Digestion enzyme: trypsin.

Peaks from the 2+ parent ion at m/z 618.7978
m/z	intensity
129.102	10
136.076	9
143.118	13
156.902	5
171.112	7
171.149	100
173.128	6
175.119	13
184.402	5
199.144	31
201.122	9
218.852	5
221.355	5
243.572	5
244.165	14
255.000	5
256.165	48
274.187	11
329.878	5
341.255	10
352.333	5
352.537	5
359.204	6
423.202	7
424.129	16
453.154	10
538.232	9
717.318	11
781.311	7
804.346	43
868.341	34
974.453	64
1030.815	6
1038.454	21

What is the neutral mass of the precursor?
1235.581 Da, from (m/z − 1.00728) × 2.

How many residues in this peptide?
The peptide has 11 residues.

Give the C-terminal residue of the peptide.
R, that is, arginine.

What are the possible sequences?
VVGLSNEDM[Oxidation]TR, 99%

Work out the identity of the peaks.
{"143.118": "internal-GL-CO", "171.112": "internal-GL", "171.149": "a2", "173.128": "internal-LS-CO", "175.119": "y1", "199.144": "b2", "201.122": "internal-LS", "256.165": "b3", "359.204": "y3-CH4SO", "423.202": "y3", "538.232": "y4", "717.318": "y6-CH4SO", "781.311": "y6", "804.346": "y7-CH4SO", "868.341": "y7", "974.453": "y9-CH4SO", "1038.454": "y9"}

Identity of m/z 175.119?
m/z 175.119 represents y1, namely the last residue (R), charge 1+.

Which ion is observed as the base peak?
The ion a2 gives the peak at m/z 171.149; it corresponds to the first 2 residues (VV), charge 1+, minus CO.

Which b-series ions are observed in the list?
b2 and b3.

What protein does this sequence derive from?
Uncharacterized protein (PTSG_10028, F2UPA7, Salpingoeca rosetta), residues 1656 to 1666.